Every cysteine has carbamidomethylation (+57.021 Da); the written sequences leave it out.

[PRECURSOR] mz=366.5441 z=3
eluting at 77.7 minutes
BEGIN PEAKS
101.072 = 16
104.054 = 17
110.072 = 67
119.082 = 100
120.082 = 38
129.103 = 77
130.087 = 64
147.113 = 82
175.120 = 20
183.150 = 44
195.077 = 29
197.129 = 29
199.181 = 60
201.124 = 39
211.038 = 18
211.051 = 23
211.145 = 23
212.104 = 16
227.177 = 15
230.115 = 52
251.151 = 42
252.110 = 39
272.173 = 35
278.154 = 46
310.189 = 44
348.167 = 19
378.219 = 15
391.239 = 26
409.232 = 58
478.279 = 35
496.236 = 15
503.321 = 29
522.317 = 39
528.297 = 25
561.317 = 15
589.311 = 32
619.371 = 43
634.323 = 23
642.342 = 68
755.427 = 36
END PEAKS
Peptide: TQLLNHIMK
Certainty: 99%
Other candidates: nothing close
Chemical formula: C48H84N14O13S; Monoisotopic mass: 1096.6063 Da; Precursor mass error: +3.8 ppm; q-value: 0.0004; Source protein: SD19278p (Tim23, Q8MRW1); Location: 111-119; Organism: Drosophila melanogaster
Identified fragments: imm. Q (101.072) | imm. M (104.054) | imm. H (110.072) | y1-H2O (129.103) | y1-NH3 (130.087) | y1 (147.113) | b2-H2O (212.104) | b2 (230.115) | y2 (278.154) | y6^2 (378.219) | y3 (391.239) | int LLNH (478.279) | int NHIM (496.236) | y4 (528.297) | y5 (642.342) | y6 (755.427)

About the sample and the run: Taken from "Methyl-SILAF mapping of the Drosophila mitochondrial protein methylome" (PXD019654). The origin of the sample is Drosophila melanogaster. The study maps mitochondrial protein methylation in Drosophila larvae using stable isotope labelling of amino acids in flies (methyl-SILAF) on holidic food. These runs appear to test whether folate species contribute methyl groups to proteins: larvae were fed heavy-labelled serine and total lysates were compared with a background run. Protein cleavage by trypsin. Ions fragmented via HCD.